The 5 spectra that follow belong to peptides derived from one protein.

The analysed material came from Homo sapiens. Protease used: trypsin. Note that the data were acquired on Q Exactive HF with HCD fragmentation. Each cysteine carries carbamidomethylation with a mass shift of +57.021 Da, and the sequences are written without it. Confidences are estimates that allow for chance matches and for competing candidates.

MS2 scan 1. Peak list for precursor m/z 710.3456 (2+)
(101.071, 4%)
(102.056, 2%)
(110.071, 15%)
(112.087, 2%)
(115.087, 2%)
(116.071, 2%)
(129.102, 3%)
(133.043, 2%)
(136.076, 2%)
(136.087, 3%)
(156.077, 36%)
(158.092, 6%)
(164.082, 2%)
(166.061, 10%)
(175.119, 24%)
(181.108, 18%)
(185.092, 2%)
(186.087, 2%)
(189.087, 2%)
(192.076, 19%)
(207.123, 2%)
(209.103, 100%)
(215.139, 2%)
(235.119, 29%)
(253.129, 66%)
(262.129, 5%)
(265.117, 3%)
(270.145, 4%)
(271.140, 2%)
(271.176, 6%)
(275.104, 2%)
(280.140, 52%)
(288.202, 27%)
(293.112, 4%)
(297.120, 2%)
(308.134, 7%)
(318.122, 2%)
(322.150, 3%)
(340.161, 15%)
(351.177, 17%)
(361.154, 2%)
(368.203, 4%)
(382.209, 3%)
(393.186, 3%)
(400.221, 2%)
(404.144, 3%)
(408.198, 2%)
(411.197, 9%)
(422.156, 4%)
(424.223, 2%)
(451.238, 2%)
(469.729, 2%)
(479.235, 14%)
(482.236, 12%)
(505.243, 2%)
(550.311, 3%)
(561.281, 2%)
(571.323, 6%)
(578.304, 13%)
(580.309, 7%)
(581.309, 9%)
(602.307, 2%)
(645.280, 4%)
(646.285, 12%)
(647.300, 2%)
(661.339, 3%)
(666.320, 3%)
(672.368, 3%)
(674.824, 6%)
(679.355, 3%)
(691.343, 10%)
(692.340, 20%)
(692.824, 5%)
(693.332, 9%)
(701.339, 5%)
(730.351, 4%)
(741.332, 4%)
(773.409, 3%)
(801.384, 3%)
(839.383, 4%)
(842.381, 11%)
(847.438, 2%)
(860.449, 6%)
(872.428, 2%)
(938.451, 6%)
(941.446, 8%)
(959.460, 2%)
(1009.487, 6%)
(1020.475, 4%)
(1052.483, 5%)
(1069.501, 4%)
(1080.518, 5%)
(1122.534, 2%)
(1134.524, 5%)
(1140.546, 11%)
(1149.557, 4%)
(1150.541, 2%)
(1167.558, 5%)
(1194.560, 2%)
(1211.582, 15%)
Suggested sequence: AHAAQVTCVAASPH (prob. 0.99)
Fragment assignments:
- y1, 156.077
- y2, 253.129
- y3, 340.161
- y4, 411.197
- y5, 482.236
- y6, 581.309
- y7, 741.332
- y8, 842.381
- y9, 941.446
- y10, 1069.501
- y11, 1140.546
- y12, 1211.582
- y13 2+, 674.824
- b2, 209.103
- b3, 280.140
- b4, 351.177
- b5, 479.235
- b6, 578.304
- b7, 679.355
- b8, 839.383
- b9, 938.451
- b9 2+, 469.729
- b10, 1009.487
- b10 2+, 505.243
- b11, 1080.518
- b12, 1167.558
- y2-H2O, 235.119
- y3-H2O, 322.150
- y4-H2O, 393.186
- y10-NH3, 1052.483
- y11-H2O, 1122.534
- y12-NH3, 1194.560
- b3-H2O, 262.129
- b6-NH3, 561.281
- b7-H2O, 661.339
- a2, 181.108
- a5, 451.238
- a6, 550.311
- precursor-H2O 2+, 701.339
- internal SP, 185.092
- internal AAQ, 271.140
- internal VTC, 361.154
- internal AQVT, 400.221
- internal HAAQ, 408.198
- imm(Q), 101.071
- imm(H), 110.071
- imm(C(cam)), 133.043

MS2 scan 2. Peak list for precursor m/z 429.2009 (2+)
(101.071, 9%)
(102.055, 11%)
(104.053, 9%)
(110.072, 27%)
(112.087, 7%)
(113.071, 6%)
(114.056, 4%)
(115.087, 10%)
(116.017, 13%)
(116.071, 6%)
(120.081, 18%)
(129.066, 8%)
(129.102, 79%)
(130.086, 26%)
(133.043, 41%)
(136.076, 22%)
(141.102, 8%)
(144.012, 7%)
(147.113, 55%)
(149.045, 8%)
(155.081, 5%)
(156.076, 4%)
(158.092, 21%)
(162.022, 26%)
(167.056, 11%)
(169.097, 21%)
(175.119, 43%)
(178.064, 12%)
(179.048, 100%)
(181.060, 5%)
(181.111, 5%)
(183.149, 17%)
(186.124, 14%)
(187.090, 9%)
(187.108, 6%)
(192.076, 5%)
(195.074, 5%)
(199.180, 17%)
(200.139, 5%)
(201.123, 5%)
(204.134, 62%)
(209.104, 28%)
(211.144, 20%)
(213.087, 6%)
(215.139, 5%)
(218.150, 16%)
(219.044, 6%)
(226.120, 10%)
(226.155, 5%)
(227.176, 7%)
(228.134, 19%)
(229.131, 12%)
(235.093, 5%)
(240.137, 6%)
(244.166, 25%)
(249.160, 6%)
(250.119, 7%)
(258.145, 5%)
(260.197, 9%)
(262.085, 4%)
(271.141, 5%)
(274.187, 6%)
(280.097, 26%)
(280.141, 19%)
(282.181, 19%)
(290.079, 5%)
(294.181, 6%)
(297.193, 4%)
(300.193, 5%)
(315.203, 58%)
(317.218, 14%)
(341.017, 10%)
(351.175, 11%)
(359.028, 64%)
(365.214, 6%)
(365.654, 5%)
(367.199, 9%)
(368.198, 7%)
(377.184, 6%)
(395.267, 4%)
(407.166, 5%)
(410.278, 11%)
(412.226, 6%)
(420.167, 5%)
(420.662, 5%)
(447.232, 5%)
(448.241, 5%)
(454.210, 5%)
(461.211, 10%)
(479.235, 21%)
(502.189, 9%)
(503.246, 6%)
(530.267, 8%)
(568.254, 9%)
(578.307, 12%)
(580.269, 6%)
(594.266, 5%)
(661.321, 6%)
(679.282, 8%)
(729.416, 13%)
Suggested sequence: AHAAQVTC (prob. 0.98)
Fragment assignments:
- y1, 179.048
- y2, 280.097
- b2, 209.104
- b3, 280.141
- b4, 351.175
- b5, 479.235
- b6, 578.307
- y2-H2O, 262.085
- a2, 181.111
- imm(Q), 101.071
- imm(H), 110.072
- imm(C(cam)), 133.043

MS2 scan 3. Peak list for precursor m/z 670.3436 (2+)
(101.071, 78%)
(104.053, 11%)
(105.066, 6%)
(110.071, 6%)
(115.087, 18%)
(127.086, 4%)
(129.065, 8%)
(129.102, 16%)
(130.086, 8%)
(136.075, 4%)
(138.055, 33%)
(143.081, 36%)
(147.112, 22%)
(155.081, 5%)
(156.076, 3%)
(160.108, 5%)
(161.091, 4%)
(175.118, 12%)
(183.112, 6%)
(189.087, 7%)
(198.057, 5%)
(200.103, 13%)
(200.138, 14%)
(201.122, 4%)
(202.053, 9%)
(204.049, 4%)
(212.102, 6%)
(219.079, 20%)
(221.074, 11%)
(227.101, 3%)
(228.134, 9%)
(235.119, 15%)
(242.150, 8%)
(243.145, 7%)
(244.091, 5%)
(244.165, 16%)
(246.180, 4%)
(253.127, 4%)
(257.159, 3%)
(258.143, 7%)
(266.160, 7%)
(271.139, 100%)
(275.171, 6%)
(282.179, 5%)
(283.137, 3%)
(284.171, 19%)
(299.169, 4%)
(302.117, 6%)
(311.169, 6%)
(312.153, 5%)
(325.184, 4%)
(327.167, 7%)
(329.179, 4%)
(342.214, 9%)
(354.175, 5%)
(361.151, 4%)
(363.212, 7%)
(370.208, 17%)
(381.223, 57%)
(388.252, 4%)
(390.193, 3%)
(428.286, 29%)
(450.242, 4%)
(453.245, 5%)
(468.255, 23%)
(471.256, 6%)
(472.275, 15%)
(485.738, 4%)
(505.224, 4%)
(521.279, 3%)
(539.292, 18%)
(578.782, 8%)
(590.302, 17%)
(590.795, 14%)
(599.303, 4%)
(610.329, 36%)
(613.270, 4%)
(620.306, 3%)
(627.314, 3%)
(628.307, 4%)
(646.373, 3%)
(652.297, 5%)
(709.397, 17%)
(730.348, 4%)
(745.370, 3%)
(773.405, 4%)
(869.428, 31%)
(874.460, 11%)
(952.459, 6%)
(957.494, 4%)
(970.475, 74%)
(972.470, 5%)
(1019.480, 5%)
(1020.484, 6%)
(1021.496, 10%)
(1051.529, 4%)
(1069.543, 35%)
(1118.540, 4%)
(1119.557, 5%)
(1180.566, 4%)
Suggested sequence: AAQVTCVAASPHK (prob. 0.99)
Fragment assignments:
- y1, 147.112
- y2, 284.171
- y3, 381.223
- y4, 468.255
- y5, 539.292
- y6, 610.329
- y7, 709.397
- y8, 869.428
- y9, 970.475
- y9 2+, 485.738
- y10, 1069.543
- y11 2+, 599.303
- b2, 143.081
- b3, 271.139
- b4, 370.208
- b5, 471.256
- b7, 730.348
- y1-H2O, 129.102
- y1-NH3, 130.086
- y2-H2O, 266.160
- y3-H2O, 363.212
- y4-H2O, 450.242
- y5-H2O, 521.279
- y9-H2O, 952.459
- y10-H2O, 1051.529
- y11-NH3, 1180.566
- y11-H2O 2+, 590.302
- y11-NH3 2+, 590.795
- b3-H2O, 253.127
- b5-H2O, 453.245
- b6-H2O, 613.270
- a2, 115.087
- a3, 243.145
- a4, 342.214
- internal VT-H2O, 183.112
- internal AQ, 200.103
- internal QV-CO, 200.138
- internal VT, 201.122
- internal QV, 228.134
- internal PH, 235.119
- internal VAA, 242.150
- internal AQV, 299.169
- internal QVT-H2O, 311.169
- internal AASP, 327.167
- internal QVT, 329.179
- internal VTC, 361.151
- imm(Q), 101.071
- imm(H), 110.071

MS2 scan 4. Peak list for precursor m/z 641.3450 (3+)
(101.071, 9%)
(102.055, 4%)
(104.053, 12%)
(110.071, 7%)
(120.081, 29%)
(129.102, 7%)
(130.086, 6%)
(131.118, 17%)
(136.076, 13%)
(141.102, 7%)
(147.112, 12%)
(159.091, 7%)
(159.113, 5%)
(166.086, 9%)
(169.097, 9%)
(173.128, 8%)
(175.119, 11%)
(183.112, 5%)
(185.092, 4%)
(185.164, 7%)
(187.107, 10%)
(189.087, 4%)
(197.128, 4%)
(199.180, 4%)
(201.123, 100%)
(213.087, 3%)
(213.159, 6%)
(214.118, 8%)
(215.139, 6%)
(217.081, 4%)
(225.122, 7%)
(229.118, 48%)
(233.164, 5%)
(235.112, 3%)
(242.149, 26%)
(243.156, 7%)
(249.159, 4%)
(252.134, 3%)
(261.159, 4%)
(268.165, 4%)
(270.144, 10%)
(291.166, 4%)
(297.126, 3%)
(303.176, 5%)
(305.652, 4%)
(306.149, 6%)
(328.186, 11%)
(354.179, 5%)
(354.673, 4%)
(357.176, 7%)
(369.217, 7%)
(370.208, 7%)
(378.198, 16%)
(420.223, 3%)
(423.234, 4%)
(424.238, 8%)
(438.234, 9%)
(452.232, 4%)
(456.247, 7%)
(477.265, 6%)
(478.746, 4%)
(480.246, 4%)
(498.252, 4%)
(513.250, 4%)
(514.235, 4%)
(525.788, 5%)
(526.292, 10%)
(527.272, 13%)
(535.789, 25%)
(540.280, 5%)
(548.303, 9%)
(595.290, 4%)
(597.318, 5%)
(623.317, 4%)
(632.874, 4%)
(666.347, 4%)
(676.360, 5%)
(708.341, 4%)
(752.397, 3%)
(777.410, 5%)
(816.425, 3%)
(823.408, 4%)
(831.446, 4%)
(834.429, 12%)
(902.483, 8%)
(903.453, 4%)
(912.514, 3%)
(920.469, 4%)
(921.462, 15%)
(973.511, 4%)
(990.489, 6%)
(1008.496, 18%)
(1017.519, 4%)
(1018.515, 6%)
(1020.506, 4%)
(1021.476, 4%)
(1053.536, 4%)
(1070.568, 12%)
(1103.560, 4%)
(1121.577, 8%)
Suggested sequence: DIVSTVSVLSSGTQAVSGSK (prob. 0.90)
Fragment assignments:
- y1, 147.112
- y3, 291.166
- y4, 378.198
- y5, 477.265
- y6, 548.303
- y7, 676.360
- y8, 777.410
- y9, 834.429
- y10, 921.462
- y11, 1008.496
- y12, 1121.577
- b2, 229.118
- b3, 328.186
- y1-H2O, 129.102
- y1-NH3, 130.086
- y9-H2O, 816.425
- y10-H2O, 903.453
- y10-H2O 2+, 452.232
- y11-H2O, 990.489
- y12-H2O, 1103.560
- b5-H2O, 498.252
- b6-H2O, 597.318
- b11-H2O, 1070.568
- a2, 201.123
- imm(Q), 101.071

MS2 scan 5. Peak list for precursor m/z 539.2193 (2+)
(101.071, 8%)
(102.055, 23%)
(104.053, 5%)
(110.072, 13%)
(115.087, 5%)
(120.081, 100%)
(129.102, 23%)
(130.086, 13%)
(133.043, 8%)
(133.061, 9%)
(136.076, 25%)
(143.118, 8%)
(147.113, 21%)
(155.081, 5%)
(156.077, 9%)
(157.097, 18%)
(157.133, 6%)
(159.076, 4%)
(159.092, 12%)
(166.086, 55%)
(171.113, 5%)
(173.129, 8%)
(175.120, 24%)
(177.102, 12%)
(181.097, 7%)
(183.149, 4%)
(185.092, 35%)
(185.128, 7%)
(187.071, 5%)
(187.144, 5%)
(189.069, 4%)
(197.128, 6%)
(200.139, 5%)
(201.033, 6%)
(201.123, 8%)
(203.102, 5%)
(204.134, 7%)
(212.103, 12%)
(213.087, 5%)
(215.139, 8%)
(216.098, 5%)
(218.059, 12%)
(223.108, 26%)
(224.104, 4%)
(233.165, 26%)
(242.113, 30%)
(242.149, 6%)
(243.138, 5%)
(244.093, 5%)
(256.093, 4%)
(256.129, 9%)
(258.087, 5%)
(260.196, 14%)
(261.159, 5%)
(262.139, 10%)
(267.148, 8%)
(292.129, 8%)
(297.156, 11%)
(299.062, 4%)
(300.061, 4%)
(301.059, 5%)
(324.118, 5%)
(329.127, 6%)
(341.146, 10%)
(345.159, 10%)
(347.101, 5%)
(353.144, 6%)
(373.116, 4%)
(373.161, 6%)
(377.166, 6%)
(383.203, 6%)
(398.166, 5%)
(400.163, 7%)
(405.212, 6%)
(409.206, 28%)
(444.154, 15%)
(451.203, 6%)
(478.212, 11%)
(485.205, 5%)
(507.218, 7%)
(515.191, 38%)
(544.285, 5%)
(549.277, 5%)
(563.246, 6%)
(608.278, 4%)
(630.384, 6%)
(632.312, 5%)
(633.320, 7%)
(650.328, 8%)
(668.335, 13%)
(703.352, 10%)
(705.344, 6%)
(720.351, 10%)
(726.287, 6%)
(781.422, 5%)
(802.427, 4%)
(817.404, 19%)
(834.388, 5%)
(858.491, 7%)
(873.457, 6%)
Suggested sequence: DPCAAPNEGF (prob. 0.99)
Fragment assignments:
- y1, 166.086
- y2, 223.108
- y5, 563.246
- b2, 213.087
- b3, 373.116
- b4, 444.154
- b5, 515.191
- b7, 726.287
- a2, 185.092
- internal PCA, 329.127
- internal PNE, 341.146
- internal PNEG, 398.166
- internal PCAA, 400.163
- imm(E), 102.055
- imm(F), 120.081
- imm(C(cam)), 133.043

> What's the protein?
Methylosome protein WDR77 (WDR77, Q9BQA1).

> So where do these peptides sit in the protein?
DPCAAPNEGF (63-72), DIVSTVSVLSSGTQAVSGSK (126-145), AHAAQVTC (165-172), AHAAQVTCVAASPH (165-178), AAQVTCVAASPHK (167-179).

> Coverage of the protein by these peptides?
A total of 45 of 342 residues (13%).